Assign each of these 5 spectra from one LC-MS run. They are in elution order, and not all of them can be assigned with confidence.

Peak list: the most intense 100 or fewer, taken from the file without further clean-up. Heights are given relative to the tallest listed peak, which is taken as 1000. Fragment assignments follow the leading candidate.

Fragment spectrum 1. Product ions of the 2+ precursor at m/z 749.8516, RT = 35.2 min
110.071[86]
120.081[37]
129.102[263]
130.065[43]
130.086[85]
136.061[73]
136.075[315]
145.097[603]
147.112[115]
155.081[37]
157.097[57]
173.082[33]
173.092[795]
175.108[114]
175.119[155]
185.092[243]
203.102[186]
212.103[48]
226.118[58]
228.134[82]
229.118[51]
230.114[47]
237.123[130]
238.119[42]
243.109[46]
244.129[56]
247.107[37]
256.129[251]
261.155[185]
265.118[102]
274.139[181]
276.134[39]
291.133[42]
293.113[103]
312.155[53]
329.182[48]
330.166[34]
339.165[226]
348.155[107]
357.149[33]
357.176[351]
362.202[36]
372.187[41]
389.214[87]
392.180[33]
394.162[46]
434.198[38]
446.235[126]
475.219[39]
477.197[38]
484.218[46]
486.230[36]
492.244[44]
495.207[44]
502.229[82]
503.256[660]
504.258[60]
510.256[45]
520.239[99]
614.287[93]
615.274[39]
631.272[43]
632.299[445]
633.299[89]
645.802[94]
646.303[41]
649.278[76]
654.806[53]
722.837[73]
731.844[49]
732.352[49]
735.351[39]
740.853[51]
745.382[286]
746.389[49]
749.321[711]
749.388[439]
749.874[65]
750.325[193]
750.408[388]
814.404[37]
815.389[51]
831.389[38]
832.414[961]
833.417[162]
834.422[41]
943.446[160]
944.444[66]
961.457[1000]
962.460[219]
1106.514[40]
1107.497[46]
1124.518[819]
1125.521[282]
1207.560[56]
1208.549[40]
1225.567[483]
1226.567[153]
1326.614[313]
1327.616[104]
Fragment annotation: nothing assigned
Proposed peptide: no reliable match

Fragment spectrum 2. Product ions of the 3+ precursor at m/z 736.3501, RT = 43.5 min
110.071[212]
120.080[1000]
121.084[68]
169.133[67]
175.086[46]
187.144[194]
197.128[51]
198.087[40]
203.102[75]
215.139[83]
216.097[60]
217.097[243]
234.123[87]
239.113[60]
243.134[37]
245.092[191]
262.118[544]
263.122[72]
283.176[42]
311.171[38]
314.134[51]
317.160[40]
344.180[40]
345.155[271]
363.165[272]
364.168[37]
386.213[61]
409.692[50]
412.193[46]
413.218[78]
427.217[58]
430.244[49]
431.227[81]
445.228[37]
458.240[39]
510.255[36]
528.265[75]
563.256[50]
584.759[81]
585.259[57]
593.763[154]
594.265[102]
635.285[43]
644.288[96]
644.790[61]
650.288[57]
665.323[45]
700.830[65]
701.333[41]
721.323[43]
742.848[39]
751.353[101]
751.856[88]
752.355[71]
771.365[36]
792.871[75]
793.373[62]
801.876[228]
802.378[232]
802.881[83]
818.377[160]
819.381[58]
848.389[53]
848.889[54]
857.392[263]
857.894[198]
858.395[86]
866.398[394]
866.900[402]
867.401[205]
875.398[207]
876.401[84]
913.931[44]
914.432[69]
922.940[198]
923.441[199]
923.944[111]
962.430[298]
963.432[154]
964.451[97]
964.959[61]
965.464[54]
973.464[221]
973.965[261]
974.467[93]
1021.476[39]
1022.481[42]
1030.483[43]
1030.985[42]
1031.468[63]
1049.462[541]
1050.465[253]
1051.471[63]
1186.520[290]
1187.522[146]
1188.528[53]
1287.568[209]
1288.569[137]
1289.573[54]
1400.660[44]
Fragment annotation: nothing assigned
Proposed peptide: unassigned

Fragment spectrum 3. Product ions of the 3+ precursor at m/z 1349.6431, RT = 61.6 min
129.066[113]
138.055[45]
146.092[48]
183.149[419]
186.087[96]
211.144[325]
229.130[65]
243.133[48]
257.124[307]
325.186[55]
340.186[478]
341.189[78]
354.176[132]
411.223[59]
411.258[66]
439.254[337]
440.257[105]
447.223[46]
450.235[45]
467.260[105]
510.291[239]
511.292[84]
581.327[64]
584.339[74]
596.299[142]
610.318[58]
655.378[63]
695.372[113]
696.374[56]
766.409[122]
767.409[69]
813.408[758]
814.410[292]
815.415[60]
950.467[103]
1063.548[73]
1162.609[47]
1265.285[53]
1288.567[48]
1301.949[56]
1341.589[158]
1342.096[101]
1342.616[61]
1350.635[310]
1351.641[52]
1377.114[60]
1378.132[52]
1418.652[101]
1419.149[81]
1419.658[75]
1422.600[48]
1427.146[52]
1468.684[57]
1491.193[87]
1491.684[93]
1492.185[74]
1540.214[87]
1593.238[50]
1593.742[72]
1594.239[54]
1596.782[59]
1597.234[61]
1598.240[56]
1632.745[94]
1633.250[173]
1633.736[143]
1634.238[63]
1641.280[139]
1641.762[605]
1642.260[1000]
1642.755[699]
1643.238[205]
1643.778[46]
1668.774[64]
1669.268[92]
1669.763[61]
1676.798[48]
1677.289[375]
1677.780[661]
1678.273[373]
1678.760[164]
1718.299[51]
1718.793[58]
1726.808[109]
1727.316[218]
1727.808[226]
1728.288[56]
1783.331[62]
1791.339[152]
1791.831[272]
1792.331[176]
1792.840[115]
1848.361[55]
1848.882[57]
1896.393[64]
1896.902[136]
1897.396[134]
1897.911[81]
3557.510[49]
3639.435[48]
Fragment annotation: 129.066 b2; 186.087 y2-H2O; 229.130 a3; 257.124 b3; 340.186 int. PIE; 341.189 int. PIE isotope; 354.176 b4; 439.254 int. PIEV; 440.257 int. PIEV isotope; 447.223 int. PSYV; 450.235 b5-NH3; 467.260 b5; 510.291 int. PIEVA; 511.292 int. PIEVA isotope; 596.299 b6; 695.372 b7; 696.374 b7 isotope; 766.409 b8; 767.409 b8 isotope; 813.408 y9; 814.410 y9 isotope; 815.415 y9 2nd isotope; 950.467 y10; 1063.548 y11; 1162.609 y12; 1341.589 b24-H2O(2+); 1342.096 b24-H2O(2+) isotope; 1540.214 b28-H2O(2+); 1632.745 y30-NH3(2+); 1633.250 y30-NH3(2+) isotope; 1676.798 y31(2+)
Proposed peptide: AGQPIEVAPSYVFLAC[Carbamidomethyl]NHC[Carbamidomethyl]SSYFTGQVLHPN[Deamidated]GGAIVNA [probable, 85%]
Precursor error: -0.4 ppm

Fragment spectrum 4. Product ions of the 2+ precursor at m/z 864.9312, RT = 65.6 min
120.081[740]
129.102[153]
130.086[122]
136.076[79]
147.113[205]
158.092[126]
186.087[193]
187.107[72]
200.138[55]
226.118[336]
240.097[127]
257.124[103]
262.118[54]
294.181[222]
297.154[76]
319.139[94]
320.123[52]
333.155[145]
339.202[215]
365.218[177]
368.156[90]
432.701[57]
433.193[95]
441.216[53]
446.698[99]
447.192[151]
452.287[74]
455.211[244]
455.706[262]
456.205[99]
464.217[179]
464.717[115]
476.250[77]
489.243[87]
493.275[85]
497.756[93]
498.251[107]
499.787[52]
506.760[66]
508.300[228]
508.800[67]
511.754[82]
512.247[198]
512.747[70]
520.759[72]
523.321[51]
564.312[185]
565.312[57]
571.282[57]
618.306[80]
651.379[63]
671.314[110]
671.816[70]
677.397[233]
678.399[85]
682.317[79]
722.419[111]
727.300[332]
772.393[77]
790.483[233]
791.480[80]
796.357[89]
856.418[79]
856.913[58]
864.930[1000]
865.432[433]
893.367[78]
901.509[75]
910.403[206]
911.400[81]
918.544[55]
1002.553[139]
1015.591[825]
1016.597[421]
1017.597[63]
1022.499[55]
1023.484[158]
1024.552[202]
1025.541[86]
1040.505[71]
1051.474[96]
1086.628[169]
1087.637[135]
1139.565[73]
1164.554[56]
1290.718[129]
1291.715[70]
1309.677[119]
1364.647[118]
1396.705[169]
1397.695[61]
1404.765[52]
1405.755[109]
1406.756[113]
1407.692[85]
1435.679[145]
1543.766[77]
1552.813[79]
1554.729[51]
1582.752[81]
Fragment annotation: 120.081 Imm-F; 129.102 y1-H2O; 130.086 y1-NH3; 147.113 y1; 158.092 a2; 186.087 b2; 294.181 y2; 333.155 b3; 365.218 y3; 476.250 y4-H2O; 493.275 y9-NH3(2+); 618.306 y11-NH3(2+); 727.300 b7; 772.393 y14(2+); 856.418 precursor-NH3(2+); 856.913 precursor-NH3(2+) isotope; 864.930 precursor(2+); 865.432 precursor(2+) isotope; 1002.553 y9; 1023.484 a10; 1051.474 b10; 1139.565 y10; 1164.554 b11; 1309.677 y12; 1364.647 b13; 1396.705 y13; 1407.692 a14; 1435.679 b14; 1543.766 y14; 1582.752 b15
Proposed peptide: NAFSGIDPNIIAEAFK, carrying a sodium ion in place of a proton (+21.982 Da) at an undetermined site [probable, 90%]

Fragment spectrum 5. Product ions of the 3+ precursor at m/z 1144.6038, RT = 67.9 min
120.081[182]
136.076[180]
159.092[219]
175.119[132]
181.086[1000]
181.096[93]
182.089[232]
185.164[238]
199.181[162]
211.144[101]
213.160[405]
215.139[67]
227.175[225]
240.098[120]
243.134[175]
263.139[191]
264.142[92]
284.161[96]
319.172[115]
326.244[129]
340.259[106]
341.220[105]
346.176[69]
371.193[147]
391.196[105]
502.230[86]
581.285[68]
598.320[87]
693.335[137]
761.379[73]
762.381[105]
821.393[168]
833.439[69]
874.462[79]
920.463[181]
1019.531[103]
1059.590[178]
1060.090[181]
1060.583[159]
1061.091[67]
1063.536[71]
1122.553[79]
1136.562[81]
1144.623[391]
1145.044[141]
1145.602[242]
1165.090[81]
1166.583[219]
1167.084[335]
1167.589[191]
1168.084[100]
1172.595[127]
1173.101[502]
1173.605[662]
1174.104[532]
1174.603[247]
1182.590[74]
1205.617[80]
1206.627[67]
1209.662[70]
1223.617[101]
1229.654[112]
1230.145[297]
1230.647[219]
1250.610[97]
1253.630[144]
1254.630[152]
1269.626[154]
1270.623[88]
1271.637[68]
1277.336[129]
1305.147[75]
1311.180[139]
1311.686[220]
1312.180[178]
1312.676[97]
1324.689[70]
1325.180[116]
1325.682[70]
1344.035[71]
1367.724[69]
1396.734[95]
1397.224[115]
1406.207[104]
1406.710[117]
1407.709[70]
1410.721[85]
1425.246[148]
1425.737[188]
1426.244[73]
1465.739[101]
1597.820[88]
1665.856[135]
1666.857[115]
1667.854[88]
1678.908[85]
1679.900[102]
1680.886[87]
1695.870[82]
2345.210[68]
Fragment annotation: 120.081 Imm-F; 136.076 Imm-Y; 175.119 y1; 199.181 a2; 227.175 b2; 319.172 y3; 340.259 b3; 346.176 int. PTF; 371.193 int. IEQ; 391.196 int. GGLY; 693.335 y7; 821.393 y8; 833.439 y15(2+); 920.463 y9; 1019.531 y10; 1166.583 y21(2+); 1167.084 y21(2+) isotope; 1167.589 y21(2+) 2nd isotope; 1168.084 y21(2+) 3rd isotope; 1182.590 y11; 1269.626 y12; 1270.623 y12 isotope; 1271.637 y12 2nd isotope; 1665.856 y15; 1666.857 y15 isotope; 1667.854 y15 2nd isotope; 1679.900 b15
Proposed peptide: LIIEQGGLYLPTFFSSPK[Carboxymethyl]ISYVVQGM[Oxidation]GISGR [favoured, 70%]

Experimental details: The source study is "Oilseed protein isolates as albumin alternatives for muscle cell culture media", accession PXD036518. Sample conditions: organism: Brassica napus; material: rapeseed protein isolate; extract: alkaline extraction, acid precipitation, soluble at pH 7.2, ultrafiltration 3 kDa. Digestion of the proteins employed trypsin. Instrument: Orbitrap Exploris 480 (fragmentation by HCD).